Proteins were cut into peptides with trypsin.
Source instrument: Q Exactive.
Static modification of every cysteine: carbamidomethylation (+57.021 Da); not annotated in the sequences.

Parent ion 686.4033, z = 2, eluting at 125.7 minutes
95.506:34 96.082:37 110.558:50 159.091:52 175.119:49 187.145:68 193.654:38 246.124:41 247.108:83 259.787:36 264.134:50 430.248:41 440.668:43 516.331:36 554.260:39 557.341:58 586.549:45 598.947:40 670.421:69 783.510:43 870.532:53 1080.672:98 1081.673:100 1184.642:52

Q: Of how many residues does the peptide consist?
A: The peptide is 12 residues long.

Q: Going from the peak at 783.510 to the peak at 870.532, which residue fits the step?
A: A difference of 87.022 is observed; it matches serine (S), residue mass 87.032.

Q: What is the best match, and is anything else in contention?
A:
* QYPLSLILAPTR, confident, 99%

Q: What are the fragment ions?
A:
175.119 y1+
264.134 a2+
557.341 y5+
670.421 y6+
783.510 y7+
870.532 y8+
1080.672 y10+
1081.673 y10+ isotope

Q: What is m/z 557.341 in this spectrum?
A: m/z 557.341 is identified as y5+, representing the last 5 residues (LAPTR), charge 1+.

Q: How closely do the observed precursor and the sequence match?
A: Error in ppm: -0.1 (calculated m/z 686.4034).

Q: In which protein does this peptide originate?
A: RNA helicase (LOC115587515, A0A671TVN7), residues 328 to 339.

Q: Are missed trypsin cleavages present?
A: No missed cleavages.